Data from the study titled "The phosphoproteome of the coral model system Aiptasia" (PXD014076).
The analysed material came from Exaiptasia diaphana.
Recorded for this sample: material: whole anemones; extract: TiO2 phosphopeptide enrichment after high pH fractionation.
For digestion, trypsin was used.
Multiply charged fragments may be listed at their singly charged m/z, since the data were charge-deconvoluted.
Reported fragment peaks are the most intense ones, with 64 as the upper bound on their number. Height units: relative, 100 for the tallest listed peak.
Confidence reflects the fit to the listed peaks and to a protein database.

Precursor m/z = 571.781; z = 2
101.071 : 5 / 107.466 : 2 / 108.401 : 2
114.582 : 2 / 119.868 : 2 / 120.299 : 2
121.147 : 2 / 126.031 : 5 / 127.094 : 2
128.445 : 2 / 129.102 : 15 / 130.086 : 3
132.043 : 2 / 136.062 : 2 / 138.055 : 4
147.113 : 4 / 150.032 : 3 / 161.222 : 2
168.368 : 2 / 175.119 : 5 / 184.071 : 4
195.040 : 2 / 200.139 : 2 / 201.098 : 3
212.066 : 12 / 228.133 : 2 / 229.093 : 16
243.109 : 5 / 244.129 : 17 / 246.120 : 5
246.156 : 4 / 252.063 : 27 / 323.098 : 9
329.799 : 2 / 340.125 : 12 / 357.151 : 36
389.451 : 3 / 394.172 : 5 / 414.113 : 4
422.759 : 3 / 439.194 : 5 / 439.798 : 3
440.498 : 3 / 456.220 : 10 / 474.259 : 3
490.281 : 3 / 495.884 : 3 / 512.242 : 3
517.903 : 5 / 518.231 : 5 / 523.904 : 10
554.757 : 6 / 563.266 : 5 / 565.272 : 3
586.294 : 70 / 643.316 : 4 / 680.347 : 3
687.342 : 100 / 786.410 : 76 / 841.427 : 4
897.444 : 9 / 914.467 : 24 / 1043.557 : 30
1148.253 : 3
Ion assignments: 175.119 = y1 +R; 246.156 = y2 +A; 586.294 = y5 +PNE; 687.342 = y6 +T; 786.410 = y7 +V; 914.467 = y8 +Q; 229.093 = b2 +NN; 357.151 = b3 +Q; 456.220 = b4 +V; 897.444 = y8-17; 212.066 = b2-17; 340.125 = b3-17; 439.194 = b4-17; 201.098 = a2; 563.266 = precursor-17^2; 200.139 = internal QV-28; 228.133 = internal QV; 243.109 = internal NQ; 101.071 = Imm-Q
Candidate peptides:
- NNQVTPNEAR	high
Mods: none | Calculated monoisotopic mass: 1141.5476 Da | Cleavages seen: 6 of 9 | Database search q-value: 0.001 | Neutral mass: 1141.547 Da | Stretches of unproven order: P6-E8